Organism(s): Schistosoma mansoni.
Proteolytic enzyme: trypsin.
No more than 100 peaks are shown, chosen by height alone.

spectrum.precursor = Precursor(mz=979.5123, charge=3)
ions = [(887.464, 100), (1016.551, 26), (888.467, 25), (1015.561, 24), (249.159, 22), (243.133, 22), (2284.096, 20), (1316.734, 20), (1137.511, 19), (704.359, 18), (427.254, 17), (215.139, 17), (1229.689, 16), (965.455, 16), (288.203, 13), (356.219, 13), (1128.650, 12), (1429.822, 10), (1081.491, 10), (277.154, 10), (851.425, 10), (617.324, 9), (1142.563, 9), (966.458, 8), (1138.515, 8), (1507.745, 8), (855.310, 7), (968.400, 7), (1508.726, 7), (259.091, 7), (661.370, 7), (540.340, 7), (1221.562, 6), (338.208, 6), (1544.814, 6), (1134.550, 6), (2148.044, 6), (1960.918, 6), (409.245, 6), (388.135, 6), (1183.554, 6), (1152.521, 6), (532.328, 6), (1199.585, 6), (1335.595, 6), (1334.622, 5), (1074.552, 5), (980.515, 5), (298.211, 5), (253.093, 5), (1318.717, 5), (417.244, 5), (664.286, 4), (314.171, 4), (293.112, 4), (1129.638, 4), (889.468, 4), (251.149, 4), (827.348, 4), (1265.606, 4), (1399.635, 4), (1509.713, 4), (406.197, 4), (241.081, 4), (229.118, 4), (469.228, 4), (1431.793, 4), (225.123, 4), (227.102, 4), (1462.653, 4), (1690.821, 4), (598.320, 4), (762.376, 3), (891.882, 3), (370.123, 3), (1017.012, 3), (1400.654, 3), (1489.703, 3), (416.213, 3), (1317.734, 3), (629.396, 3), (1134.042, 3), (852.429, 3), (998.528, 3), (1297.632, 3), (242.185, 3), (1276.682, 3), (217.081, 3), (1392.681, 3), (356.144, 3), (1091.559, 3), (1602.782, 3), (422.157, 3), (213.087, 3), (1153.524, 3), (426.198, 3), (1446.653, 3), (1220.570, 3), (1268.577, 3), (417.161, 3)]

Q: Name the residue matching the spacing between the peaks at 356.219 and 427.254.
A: The match is alanine (A): gap 71.035, residue mass 71.037.

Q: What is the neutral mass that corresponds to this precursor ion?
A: 2935.515 Da, obtained as 3 × (m/z − 1.00728).

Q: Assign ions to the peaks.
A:
y4 532.328
y5 661.370
y7 887.464
y8 1015.561
y9 1128.650
y10 1229.689
y11 1316.734
y12 1429.822
y13 1544.814
y20 2284.096
y20^2+ 1142.563
b2 243.133
b3 356.219
b4 427.254
b5 540.340
b10 1091.559
b13 1392.681
b14 1507.745
y8-NH3 998.528
y20-NH3^2+ 1134.042
b2-H2O 225.123
b3-H2O 338.208
b4-H2O 409.245
b14-H2O 1489.703
b15-H2O 1602.782
b19-H2O^2+ 1016.551
b19-NH3^2+ 1017.012
a2 215.139
internal PE 227.102
internal DL 229.118
internal EE-H2O 241.081
internal LK 242.185
internal LH 251.149
internal HD 253.093
internal EE 259.091
internal LIA 298.211
internal PEE 356.144
internal TAED 417.161
internal PEEL 469.228
y7 isotope 888.467
y7 2nd isotope 889.468
y20-NH3^2+ isotope 1134.550
y11 isotope 1317.734

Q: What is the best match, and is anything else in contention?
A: ELIALLHDGETAEDLSTLKPEELLMR
Match confidence: 99%
Not ruled out: none close
Looks chimeric with: YLEEEYIKDLLQNM[Oxidation]GDNFSAEEIR (3+), giving b2 277.154, y2 288.203, b3 406.197, y3 417.244, y5 617.324, b5 664.286, y6 704.359, b6 827.348, y7 851.425, y10 1137.511, b9 1183.554